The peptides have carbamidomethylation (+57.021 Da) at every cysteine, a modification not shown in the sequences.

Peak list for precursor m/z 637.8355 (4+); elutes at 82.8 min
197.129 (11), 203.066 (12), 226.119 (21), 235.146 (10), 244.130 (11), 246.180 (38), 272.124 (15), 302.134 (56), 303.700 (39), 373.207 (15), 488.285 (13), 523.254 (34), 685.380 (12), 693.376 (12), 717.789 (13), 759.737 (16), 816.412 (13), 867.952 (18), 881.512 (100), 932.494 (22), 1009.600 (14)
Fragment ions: 246.18 is y2 | 685.38 is y5 | 881.51 is y7 | 1009.60 is y8 | 867.95 is y15++ | 759.74 is y20+++ | 272.12 is b3 | 244.13 is a3 | 197.13 is PV internal | 203.07 is SD internal | 302.13 is VSD internal | 488.29 is YKPV internal | 523.25 is PVYY internal
Assignment: DGVSDVIKASDSTTYKPVYYIVK
Confidence: 90%
Mods: none
Theoretical neutral mass: 2547.3108 Da
Error: +0.8 ppm
Bond coverage: 6 of 22
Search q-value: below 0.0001
From protein: Foldase protein PrsA (prsA, Q8CVC6)
Position in protein: 212-234
Neutral mass: 2547.313 Da
Residues the ladder does not order: D1-V3, S4-K8, A9-Y15, P17-V18, Y19-I21, V22-K23

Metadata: This one is from Streptococcus mutans serotype C. Recorded for this sample: material: cytoplasmic membrane; medium: Terleckyj defined medium; genotype: sfp deletion. The protein sample was treated with trypsin for digestion. The instrument in this experiment was Q Exactive HF.